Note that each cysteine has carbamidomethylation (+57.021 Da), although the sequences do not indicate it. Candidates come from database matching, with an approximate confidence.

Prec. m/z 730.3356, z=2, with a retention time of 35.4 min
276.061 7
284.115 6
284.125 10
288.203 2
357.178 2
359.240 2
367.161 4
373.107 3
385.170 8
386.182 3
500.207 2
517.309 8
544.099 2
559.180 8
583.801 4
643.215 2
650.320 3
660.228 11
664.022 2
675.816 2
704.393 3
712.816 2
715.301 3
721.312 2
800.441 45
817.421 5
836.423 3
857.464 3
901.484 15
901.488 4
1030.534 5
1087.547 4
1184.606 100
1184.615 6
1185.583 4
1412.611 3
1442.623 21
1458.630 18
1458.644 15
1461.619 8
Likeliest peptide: CDPGETPWGTALR (very high)
Modifications: only the fixed ones
Calculated mass: 1458.6562 Da
Explained intensity: 60%
Bond coverage: 9 of 12
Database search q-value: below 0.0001
Source protein: CoA pyrophosphatase (CCNA_00412, A0A0H3C5T9)
Residues: 87-99
Taxon: Caulobacter vibrioides
Precursor neutral mass: 1458.657 Da
Order taken from the database: P7-W8, G9-T10, L12-R13
Peaks accounted for: int(PGE) (284.125); y2 (288.203); y3 (359.240); int(PGET) (385.170); y5 (517.309); b5 (559.180); y11-H2O++ (583.801); y12++ (650.320); b6 (660.228); y7 (800.441); y8 (901.488); y9 (1030.534); y10 (1087.547); y11 (1184.606)

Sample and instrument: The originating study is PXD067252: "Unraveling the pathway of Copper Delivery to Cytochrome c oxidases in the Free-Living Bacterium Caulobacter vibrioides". Organism of origin: Caulobacter vibrioides NA1000. Sample details: strain: NA1000; material: whole cells. For digestion, trypsin was used. The experiment used timsTOF Pro as its mass spectrometer.